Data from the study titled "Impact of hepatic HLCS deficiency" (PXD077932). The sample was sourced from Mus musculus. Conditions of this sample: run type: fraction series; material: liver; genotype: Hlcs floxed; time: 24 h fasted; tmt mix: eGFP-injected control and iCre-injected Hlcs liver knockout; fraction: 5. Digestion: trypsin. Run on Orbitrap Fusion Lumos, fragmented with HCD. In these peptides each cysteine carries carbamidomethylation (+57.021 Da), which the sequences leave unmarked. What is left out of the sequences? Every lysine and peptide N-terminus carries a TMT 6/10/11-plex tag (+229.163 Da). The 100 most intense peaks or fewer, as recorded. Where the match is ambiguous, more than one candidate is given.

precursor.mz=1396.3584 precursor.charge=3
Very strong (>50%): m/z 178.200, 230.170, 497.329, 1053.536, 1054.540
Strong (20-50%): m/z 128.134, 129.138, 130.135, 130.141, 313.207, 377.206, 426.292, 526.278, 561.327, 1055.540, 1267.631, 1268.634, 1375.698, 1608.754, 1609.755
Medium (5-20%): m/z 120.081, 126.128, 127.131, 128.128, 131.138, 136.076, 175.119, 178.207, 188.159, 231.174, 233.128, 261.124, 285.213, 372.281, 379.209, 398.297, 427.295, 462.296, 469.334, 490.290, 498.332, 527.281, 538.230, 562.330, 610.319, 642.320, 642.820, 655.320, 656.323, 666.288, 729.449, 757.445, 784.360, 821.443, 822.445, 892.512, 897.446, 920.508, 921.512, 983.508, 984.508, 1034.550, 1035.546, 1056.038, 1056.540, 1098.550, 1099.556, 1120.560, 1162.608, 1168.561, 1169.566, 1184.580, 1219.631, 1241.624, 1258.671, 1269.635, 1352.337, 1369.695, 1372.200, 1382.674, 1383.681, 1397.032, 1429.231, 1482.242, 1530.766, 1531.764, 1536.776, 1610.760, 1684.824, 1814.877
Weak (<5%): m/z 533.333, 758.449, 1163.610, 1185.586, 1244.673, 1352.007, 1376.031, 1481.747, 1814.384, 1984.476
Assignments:
ion	m/z
y1	175.119
y3	379.209
y4	526.278
y5	655.320
y6	784.360
y7	897.446
y9	1053.536
y10	1168.561
y11	1267.631
y14	1608.754
y15 2+	983.508
y19 2+	1184.580
b1	377.206
b2	490.290
b3	561.327
b5	821.443
b6	984.508
b7	1098.550
b2-CH4SO	426.292
b3-CH4SO	497.329
b5-CH4SO	757.445
b6-CH4SO	920.508
b7-CH4SO	1034.550
b8-CH4SO	1162.608
b9-CH4SO	1219.631
a2	462.296
a3	533.333
internal PYYN	538.230
internal PYYNQ	666.288
immonium F	120.081
immonium Y	136.076
tag ion	230.170
reporter ion	126.128
reporter ion	127.131
reporter ion	128.128
reporter ion	128.134
reporter ion	129.138
reporter ion	130.135
reporter ion	130.141
reporter ion	131.138
tag ion iso1	231.174
b2-CH4SO iso1	427.295
b3-CH4SO iso1	498.332
y4 iso1	527.281
b3 iso1	562.330
y5 iso1	656.323
b5-CH4SO iso1	758.449
b5 iso1	822.445
b6-CH4SO iso1	921.512
b7-CH4SO iso1	1035.546
y9 iso1	1054.540
y9 iso2	1055.540
y9 iso3	1056.540
b7 iso1	1099.556
b8-CH4SO iso1	1163.610
y10 iso1	1169.566
y11 iso1	1268.634
y11 iso2	1269.635
y14 iso1	1609.755
y14 iso2	1610.760
Sequence: M(ox)LAPYYNQGYFLIEEGSKPEDVDGVLEEFGFR - 99%
Cleavages seen: 18 of 31; Protein match: Peroxisomal bifunctional enzyme (Ehhadh, Q9DBM2); Taxon: Mus musculus; Order not fixed by the main ion series: P4-Y5, Q8-I13, E14-S17, P19-D21, G24-V25, G30-F31